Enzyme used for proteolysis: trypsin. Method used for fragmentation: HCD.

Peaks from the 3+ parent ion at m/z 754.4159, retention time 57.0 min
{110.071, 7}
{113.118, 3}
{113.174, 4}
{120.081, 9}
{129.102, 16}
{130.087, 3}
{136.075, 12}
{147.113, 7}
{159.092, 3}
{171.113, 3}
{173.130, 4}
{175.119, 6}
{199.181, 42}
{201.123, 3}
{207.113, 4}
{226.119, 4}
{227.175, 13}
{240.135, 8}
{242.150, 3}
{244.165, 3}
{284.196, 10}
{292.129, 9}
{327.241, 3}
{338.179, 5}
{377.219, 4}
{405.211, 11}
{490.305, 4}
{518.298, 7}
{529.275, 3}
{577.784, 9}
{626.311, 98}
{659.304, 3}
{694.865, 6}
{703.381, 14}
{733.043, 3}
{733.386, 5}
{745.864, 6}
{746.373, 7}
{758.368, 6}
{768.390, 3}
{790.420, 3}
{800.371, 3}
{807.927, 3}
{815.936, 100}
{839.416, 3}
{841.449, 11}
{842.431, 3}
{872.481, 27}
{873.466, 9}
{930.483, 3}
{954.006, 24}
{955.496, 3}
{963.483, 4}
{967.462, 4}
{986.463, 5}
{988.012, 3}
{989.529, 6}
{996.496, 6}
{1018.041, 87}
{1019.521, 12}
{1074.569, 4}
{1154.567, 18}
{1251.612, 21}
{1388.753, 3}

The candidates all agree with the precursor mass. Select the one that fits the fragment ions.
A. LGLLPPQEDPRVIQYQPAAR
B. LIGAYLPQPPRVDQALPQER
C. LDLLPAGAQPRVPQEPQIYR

Option B: LIGAYLPQPPRVDQALPQER. Matched ions (b and y): 5 for A, 12 for B and 3 for C.

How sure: 99%
Annotated peaks:
- 136.075: imm Y
- 171.113: internal IG
- 175.119: y1
- 199.181: a2
- 226.119: internal PQ
- 227.175: b2
- 242.150: internal IGA
- 284.196: b3
- 292.129: internal GAY
- 405.211: internal IGAY
- 490.305: a5
- 518.298: b5
- 529.275: y4
- 694.865: y12-17^2+
- 703.381: y12^2+
- 815.936: y14^2+
- 841.449: y7
- 872.481: y15^2+
- 954.006: y16^2+
- 989.529: y17^2+
- 1018.041: y18^2+